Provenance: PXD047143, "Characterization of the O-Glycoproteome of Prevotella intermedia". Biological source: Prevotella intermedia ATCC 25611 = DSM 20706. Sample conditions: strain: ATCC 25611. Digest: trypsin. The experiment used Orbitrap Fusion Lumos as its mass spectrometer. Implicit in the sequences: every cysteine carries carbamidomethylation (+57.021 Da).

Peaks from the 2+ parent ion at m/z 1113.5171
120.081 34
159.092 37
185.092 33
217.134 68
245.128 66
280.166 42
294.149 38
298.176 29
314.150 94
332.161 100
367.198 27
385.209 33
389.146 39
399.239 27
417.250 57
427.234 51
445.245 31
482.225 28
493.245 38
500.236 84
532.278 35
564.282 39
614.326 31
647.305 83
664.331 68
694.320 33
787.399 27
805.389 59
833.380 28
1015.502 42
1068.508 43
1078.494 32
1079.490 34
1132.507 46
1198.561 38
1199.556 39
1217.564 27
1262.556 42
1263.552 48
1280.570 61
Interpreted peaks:
y6 694.320
y11 1280.570
b2 +FP 245.128
b3 +S 332.161
b4 +I 445.245
b5 +S 532.278
b6 +D 647.305
b7 +W 833.380
y11-H2O 1262.556
y11-NH3 1263.552
b3-H2O 314.150
b4-H2O 427.234
a2 217.134
a4 417.250
a7 805.389
int PS 185.092
int PSI-H2O 280.166
int PSI 298.176
int PSIS 385.209
int SDW 389.146
int PSISD 500.236
imm. F 120.081
imm. W 159.092
Proposed sequence: FPSISDWIWSNQANAAQM(diox)K
How sure: 35%
Other contenders: other (65%)
Measured neutral mass: 2225.020 Da